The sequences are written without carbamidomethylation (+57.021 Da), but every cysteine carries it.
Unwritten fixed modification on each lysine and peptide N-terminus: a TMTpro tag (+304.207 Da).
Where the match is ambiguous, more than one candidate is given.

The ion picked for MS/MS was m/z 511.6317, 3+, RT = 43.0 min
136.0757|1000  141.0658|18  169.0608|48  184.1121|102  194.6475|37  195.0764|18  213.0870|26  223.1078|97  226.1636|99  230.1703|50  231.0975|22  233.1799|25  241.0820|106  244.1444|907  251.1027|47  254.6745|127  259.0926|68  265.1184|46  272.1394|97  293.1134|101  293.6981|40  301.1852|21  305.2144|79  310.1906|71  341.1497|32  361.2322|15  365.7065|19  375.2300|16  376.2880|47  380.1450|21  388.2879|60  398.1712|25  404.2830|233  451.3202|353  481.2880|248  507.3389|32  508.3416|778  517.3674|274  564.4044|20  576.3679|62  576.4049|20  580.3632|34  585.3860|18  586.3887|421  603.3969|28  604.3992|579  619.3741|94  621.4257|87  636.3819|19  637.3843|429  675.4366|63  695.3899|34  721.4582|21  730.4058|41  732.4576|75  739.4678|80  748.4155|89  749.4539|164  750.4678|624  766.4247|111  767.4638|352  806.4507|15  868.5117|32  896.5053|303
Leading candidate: VISYEEGK
Estimated confidence: near certain
Modifications: only the fixed ones; Molecular formula: C57[13C]14H115N11[15N]4O21; Monoisotopic mass: 1531.8743 Da; Share of listed intensity explained: 68%; Backbone bonds with an ion: 7 of 7; Source protein: GTP-binding protein Rheb (Rheb, Q921J2); Location: 128-135; Organism: Mus musculus; Neutral mass: 1531.873 Da; Order taken from the database: none
Fragment annotation: 451.3202 y1, 226.1636 y1²⁺, 508.3416 y2, 254.6745 y2²⁺, 637.3843 y3, 766.4247 y4, 404.2830 b1, 517.3674 b2, 604.3992 b3, 767.4638 b4, 896.5053 b5, 619.3741 y3-H2O, 310.1906 y3-H2O²⁺, 748.4155 y4-H2O, 586.3887 b3-H2O, 749.4539 b4-H2O, 376.2880 a1, 576.4049 a3, 739.4678 a4, 868.5117 a5, 223.1078 internal SY-CO, 231.0975 internal EE-CO, 241.0820 internal EE-H2O, 251.1027 internal SY, 259.0926 internal EE, 265.1184 internal YE-CO, 293.1134 internal YE, 380.1450 internal SYE, 136.0757 immonium Y, 305.2144 whole tag

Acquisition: Sample: Mus musculus. Sample details: extract: streptavidin-enriched biotinylated proteins; fraction: fraction 4. Protease: trypsin. Precursors were fragmented using HCD.